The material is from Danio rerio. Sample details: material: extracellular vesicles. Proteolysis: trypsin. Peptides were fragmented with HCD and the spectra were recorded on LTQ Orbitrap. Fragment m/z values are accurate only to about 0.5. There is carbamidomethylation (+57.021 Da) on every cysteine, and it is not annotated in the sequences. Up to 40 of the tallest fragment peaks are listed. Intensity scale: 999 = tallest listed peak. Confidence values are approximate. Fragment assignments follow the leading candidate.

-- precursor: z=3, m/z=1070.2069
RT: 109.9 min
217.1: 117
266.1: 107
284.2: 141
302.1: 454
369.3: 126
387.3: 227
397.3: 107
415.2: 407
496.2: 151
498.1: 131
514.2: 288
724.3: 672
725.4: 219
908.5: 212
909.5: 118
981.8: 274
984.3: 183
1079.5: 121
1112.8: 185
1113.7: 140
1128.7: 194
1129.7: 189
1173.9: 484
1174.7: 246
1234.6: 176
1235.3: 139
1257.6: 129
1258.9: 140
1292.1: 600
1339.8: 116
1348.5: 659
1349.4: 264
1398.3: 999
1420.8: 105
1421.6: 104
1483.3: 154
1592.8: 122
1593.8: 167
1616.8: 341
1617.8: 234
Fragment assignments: {"217.1": "a2", "284.2": "b3-H2O", "302.1": "b3", "387.3": "a4", "397.3": "b4-H2O", "415.2": "b4", "496.2": "b5-H2O", "514.2": "b5", "724.3": "y6", "725.4": "y6 isotope", "908.5": "y8", "909.5": "y8 isotope", "984.3": "y17++", "1112.8": "y20++", "1128.7": "y10", "1257.6": "y11", "1292.1": "y24++ or b25++", "1348.5": "y25++", "1420.8": "y12", "1421.6": "y12 isotope", "1592.8": "b16", "1616.8": "y14", "1617.8": "y14 isotope"}
Suggested sequence: [+42.0106]-TTGIVLDAGDGVTHNVPVYEGYALPHAIMR
Conf.: 30%